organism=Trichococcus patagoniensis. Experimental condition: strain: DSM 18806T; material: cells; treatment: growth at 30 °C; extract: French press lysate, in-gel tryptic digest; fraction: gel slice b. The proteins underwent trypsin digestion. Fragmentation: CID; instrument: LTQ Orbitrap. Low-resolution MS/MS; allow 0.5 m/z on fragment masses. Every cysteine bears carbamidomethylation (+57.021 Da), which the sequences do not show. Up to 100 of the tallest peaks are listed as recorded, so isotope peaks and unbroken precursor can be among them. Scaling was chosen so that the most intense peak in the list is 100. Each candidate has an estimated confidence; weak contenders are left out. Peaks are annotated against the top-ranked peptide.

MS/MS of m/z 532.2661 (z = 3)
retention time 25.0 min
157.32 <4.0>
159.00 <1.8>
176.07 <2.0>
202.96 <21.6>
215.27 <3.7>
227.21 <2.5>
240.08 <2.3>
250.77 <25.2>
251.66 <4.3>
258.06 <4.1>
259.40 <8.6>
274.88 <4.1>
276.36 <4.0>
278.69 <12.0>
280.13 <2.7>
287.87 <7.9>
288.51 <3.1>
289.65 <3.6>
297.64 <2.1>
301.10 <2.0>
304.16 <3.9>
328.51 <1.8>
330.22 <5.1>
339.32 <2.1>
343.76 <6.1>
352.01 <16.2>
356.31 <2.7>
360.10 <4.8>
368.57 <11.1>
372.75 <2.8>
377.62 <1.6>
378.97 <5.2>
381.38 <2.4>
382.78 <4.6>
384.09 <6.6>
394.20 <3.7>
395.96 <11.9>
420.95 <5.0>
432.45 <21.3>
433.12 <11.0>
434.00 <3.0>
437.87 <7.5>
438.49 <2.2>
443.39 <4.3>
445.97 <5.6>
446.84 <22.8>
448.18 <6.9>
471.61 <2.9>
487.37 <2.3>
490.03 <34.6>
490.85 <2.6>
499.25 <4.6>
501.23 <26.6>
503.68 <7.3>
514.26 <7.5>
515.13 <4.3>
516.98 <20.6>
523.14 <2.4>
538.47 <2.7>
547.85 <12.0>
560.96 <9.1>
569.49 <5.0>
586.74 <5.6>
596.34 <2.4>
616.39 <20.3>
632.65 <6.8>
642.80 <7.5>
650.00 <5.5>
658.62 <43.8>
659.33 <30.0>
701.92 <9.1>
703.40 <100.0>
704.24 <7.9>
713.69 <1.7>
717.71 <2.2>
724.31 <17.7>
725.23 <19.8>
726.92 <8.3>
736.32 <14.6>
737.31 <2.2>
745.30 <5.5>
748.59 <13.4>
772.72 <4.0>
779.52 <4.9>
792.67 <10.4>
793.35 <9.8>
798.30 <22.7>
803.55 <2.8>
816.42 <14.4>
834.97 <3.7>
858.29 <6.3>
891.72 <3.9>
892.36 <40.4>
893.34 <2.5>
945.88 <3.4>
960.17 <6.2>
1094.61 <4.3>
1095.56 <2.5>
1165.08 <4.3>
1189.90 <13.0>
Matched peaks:
- 202.96: y3++
- 368.57: b6++
- 394.20: b3+
- 446.84: b8++
- 490.03: b9++
- 501.23: y4+
- 547.85: b10++
- 596.34: b11++
- 616.39: y5+
- 658.62: y12++
- 703.40: y6+
- 704.24: y6+ 13C
- 724.31: y13++
- 725.23: b13++
- 736.32: b6+
- 737.31: b6+ 13C
- 793.35: b7+
- 892.36: b8+
- 893.34: b8+ 13C
- 1094.61: b10+
- 1095.56: b10+ 13C
Call: FMDKLTGVSDPEQK
Confidence: 99%
Mods: none
Formula: C69H111N17O24S
Calculated mass: 1593.7709 Da
Intensity explained: 45%
Protein match: GMP synthase [glutamine-hydrolyzing] (guaA, A0A2T5IMV0)
Residues: 289-302
Observed mass: 1593.776 Da
Order taken from the database: K4-T6, E12-Q13